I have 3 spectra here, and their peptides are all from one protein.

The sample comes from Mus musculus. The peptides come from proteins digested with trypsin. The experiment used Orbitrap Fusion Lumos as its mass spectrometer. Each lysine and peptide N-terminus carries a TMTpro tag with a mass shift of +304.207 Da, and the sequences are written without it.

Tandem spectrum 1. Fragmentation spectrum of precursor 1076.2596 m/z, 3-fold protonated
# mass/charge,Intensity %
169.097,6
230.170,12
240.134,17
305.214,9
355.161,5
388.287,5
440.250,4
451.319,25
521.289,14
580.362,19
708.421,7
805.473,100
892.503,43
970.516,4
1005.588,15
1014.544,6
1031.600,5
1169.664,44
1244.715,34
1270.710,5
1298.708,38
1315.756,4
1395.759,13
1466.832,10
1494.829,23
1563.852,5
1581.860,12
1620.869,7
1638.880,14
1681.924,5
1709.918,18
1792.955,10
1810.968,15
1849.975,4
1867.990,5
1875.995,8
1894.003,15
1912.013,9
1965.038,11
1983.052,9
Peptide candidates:
1. TDKTDEPVSGATTAPAALSPQEK | very high
Fragment matches:
internal AP	169.097
internal APA	240.134
cleaved tag	305.214
internal PQE	355.161
internal PAALS	440.250
y1	451.319
b2	521.289
y2	580.362
y3	708.421
y4	805.473
y5	892.503
y6	1005.588
b5	1169.664
y9	1244.715
a6	1270.710
b6	1298.708
y10	1315.756
b7	1395.759
a8	1466.832
b8	1494.829
b9-H2O	1563.852
b9	1581.860
b10-H2O	1620.869
b10	1638.880
a11	1681.924
b11	1709.918
b12-H2O	1792.955
b12	1810.968
b13-H2O	1894.003
b13	1912.013
b14-H2O	1965.038
b14	1983.052

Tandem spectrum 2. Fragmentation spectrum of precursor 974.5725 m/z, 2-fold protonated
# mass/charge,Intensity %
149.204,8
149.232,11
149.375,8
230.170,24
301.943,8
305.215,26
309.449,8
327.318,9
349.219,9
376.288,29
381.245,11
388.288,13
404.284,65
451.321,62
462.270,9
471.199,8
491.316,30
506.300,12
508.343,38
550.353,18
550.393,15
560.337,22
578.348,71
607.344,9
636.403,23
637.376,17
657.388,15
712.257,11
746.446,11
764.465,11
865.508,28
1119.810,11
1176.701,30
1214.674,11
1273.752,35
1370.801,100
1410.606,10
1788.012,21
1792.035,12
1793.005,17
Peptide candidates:
1. VSSPPPTITQQGK | very high
Fragment matches:
cleaved tag	305.215
a1	376.288
b1	404.284
y1	451.321
b2	491.316
internal PPPTI	506.300
y2	508.343
a3	550.353
b3-H2O	560.337
b3	578.348
internal PPPTIT	607.344
y3	636.403
y9²⁺	637.376
b4-H2O	657.388
y4-H2O	746.446
y4	764.465
y5	865.508
y8	1176.701
y9	1273.752
y10	1370.801

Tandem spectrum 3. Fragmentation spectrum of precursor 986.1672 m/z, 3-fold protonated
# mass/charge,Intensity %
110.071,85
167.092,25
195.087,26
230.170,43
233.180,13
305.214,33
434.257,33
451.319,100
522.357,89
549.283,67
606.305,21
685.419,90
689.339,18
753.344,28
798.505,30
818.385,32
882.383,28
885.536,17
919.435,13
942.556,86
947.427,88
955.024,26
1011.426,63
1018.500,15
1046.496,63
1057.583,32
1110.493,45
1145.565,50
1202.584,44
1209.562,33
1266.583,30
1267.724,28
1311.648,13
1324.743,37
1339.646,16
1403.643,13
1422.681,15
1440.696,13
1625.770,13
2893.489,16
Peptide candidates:
1. EDGM[+15.9949]EEVVGHTQGPLDGSLYAK | very high
Fragment matches:
Imm-H	110.071
internal GH-CO	167.092
internal GH	195.087
cleaved tag	305.214
b1	434.257
y1	451.319
y2	522.357
b2	549.283
b3	606.305
y3	685.419
b4-CH4SO	689.339
b4	753.344
y4	798.505
b5-CH4SO	818.385
b5	882.383
y5	885.536
y6	942.556
b6-CH4SO	947.427
b6	1011.426
b7-CH4SO	1046.496
y7	1057.583
b7	1110.493
b8-CH4SO	1145.565
b9-CH4SO	1202.584
b8	1209.562
b9	1266.583
y9	1267.724
y10	1324.743
b10-CH4SO	1339.646
b10	1403.643
b11-CH4SO	1440.696
b13-CH4SO	1625.770

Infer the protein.
Tensin-1 (Tns1, E9Q0S6).